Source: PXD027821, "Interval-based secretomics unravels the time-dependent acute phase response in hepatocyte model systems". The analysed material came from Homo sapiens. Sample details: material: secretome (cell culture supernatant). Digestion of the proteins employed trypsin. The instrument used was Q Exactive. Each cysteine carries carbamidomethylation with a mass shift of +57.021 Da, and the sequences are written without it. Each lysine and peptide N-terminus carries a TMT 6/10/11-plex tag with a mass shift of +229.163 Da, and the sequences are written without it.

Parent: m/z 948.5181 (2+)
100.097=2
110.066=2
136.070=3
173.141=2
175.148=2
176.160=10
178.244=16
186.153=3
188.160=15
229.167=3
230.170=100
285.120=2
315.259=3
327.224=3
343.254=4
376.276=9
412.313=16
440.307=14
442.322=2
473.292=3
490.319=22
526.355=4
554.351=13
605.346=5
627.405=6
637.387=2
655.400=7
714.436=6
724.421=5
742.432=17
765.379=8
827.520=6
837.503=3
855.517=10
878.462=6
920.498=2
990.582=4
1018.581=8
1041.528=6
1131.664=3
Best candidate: PINTSLYLCDNK [0.99]
PTMs: only the fixed ones
Calculated monoisotopic mass: 1895.0228 Da
Bond coverage: 11 of 11
Protein: Eukaryotic peptide chain release factor subunit 1 (ETF1, P62495)
Protein's organism: Homo sapiens
Precursor neutral mass: 1895.022 Da
Stretches of unproven order: none
Marked peaks:
ion	m/z
cleaved tag	230.17
b1	327.22
y1	376.28
a2	412.31
b2	440.31
y2-NH3	473.29
y2	490.32
a3	526.36
b3	554.35
y3	605.35
a4	627.41
b4-H2O	637.39
b4	655.40
a5	714.44
b5-H2O	724.42
b5	742.43
y4	765.38
a6	827.52
b6-H2O	837.50
b6	855.52
y5	878.46
a7	990.58
b7	1018.58
y6	1041.53
b8	1131.66